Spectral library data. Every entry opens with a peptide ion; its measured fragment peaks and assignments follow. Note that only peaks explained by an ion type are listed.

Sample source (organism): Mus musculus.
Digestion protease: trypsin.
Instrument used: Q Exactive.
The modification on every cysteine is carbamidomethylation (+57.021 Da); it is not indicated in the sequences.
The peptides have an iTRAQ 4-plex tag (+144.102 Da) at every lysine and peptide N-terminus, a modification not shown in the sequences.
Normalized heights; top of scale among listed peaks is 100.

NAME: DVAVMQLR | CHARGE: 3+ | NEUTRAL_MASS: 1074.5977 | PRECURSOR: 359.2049
             M/Z    rel. int. (%)       annotation
          101.07                5           imm(Q)
          104.05                8           imm(M)
          112.09                5       imm(R-NH3)
          145.11               94       intact tag
          158.09               20           y1-NH3
          175.12              100               y1
          260.14               63               b1
          271.18               13           y2-NH3
          274.15               18             y4^2
          288.20                9               y2
          331.21               11               a2
          399.23                6           y3-NH3
          416.26               12               y3
          430.24               26               b3
          547.30               11               y4
//
Reliability: very high, 98%

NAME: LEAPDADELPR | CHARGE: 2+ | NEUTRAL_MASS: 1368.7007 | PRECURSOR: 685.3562
             M/Z    rel. int. (%)       annotation
          112.09                5       imm(R-NH3)
          145.11               57       intact tag
          158.09               11           y1-NH3
          175.12               50               y1
          213.09                8           int PD
          230.20               22               a1
          255.15               55           y2-NH3
          258.19               30               b1
          272.17               38               y2
          284.12               10          int APD
          316.11                6          int ADE
          359.24               12               a2
          368.23                5           y3-NH3
          385.26               42               y3
          387.24               47               b2
          399.15               27         int PDAD
          430.28                8               a3
          458.27               53               b3
          496.29                9           y4-H2O
          514.30              100               y4
          528.19               18        int PDADE
          629.33                8               y5
          641.28               11       int PDADEL
          670.35               14               b5
          700.36               81               y6
          798.36                5           y7-NH3
          815.39               13               y7
          856.42               15               b7
          912.44               89               y8
          983.48               53               y9
          985.46               11               b8
         1094.51               15          y10-H2O
         1112.52               48              y10
//
Reliability: very high, 99%